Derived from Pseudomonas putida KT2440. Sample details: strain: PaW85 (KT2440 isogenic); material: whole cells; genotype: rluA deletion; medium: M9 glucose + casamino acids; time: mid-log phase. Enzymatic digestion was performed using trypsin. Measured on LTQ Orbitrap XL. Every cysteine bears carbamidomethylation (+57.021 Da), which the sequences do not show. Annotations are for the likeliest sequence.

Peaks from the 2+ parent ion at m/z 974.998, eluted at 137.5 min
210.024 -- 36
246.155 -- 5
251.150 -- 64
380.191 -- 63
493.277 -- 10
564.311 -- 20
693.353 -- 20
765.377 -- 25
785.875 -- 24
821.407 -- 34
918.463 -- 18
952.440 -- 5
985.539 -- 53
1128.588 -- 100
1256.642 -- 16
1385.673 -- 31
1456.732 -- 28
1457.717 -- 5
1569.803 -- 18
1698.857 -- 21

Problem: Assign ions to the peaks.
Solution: y(2) +AR 246.16, y(10) 1128.59, y(11) +Q 1256.64, y(12) +E 1385.67, y(13) +A 1456.73, y(14) +L 1569.80, y(15) +E 1698.86, b(2) +LH 251.15, b(3) +E 380.19, b(4) +L 493.28, b(5) +A 564.31, b(6) +E 693.35, b(7) +Q 821.41, b(8) +P 918.46

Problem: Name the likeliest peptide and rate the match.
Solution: LHELAEQPISDEVLEAR
P(correct): 0.99
Close rivals: nothing close